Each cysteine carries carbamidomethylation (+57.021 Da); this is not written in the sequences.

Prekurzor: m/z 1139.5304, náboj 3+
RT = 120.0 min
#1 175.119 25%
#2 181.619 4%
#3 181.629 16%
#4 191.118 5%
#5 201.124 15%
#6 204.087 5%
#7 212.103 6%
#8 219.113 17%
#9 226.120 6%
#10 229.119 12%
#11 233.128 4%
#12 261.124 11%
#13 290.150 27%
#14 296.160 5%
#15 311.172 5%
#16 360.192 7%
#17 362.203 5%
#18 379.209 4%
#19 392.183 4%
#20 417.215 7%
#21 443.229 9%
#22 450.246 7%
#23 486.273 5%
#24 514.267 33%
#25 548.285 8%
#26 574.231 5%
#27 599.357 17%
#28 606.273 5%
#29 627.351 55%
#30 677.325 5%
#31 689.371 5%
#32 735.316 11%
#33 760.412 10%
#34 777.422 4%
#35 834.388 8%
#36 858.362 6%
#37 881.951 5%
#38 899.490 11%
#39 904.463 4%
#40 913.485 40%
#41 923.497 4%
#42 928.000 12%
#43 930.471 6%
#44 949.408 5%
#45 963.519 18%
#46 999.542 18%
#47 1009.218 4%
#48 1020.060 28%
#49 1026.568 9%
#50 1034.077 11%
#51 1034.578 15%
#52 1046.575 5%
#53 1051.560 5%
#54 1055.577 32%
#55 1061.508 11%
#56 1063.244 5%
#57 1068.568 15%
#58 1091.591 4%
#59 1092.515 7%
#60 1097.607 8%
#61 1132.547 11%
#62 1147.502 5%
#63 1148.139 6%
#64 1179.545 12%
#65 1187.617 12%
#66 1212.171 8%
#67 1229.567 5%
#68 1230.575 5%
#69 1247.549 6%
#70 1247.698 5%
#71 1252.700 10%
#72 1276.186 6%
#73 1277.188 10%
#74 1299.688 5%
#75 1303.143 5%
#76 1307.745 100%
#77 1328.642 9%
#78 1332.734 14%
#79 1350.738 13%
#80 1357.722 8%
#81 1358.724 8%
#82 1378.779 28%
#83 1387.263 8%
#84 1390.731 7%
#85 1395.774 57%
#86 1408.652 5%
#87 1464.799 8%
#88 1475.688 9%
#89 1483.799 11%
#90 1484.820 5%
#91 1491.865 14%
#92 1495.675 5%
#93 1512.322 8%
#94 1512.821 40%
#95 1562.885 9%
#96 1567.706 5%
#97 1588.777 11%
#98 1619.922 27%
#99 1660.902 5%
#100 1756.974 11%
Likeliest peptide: QMGQEIGNELDEQNEIIDDLANLVENTDEK
Estimated probability: 90%
Not ruled out: none close
Mass error: +3.5 ppm | Matched intensity: 7% | Precursor neutral mass: 3415.569 Da | Residues the ladder does not order: Q1-E5, I6-N8, E9-I16, D18-L20, N22-L23, N26-K30
Peak annotations: [(574.231, "b5"), (606.273, "y5"), (735.316, "y6"), (834.388, "y7"), (858.362, "b8"), (1061.508, "y9"), (1092.515, "y19-H2O 2+"), (1132.547, "y10"), (1475.688, "y13"), (1588.777, "y14")]
Probable co-eluting peptide: DIYPYVIQELRPTLNELGISTPEELGLDKV (3+), giving b2 229.119, b3 392.183, y9 999.542, y11 1187.617, y13 1357.722, b11 1390.731

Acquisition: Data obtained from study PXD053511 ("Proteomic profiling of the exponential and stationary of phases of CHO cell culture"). Derived from Cricetulus griseus. Conditions of this sample: strain: CHO-K1GS (non-antibody producing); material: cell pellet; medium: CD FortiCHO with 4 mM L-glutamine; treatment: cycloheximide before harvest; dose: 100 µg/ml for 5 min; time: 96 h (exponential phase). Protein cleavage by trypsin. Mass spectrometer: Orbitrap Eclipse. Fragmentation method: HCD.